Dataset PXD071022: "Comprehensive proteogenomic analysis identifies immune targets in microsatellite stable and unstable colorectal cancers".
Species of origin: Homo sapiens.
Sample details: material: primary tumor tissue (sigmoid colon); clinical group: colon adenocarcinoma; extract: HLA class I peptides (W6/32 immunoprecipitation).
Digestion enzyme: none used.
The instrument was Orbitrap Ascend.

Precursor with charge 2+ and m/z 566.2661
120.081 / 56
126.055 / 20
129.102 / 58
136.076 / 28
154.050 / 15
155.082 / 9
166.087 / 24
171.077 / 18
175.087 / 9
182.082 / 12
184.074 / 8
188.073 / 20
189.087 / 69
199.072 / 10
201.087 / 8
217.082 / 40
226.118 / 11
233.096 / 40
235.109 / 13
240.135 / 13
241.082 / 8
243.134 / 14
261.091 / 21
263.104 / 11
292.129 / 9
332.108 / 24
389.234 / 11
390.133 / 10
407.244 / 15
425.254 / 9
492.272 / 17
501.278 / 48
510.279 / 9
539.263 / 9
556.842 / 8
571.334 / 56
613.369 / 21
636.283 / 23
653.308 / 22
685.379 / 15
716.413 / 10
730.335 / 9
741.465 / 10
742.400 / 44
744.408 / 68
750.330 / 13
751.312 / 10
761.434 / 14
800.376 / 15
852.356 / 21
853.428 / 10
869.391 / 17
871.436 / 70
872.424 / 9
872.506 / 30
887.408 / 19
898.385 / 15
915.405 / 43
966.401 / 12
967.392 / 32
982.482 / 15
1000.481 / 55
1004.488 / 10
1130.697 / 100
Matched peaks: 571.334 -> y4 | 685.379 -> y5 | 742.400 -> y6 | 871.436 -> y7 | 1000.481 -> y8 | 261.091 -> b2 | 390.133 -> b3 | 853.428 -> y7-18 | 982.482 -> y8-18 | 233.096 -> a2
Rank 1: MEEGNPRLW (confidence 0.99)
Precursor error: -0.2 ppm | Matched intensity: 22% | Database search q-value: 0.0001 | Protein match: Serine incorporator 3 (SERINC3, Q13530) | Neutral mass: 1130.518 Da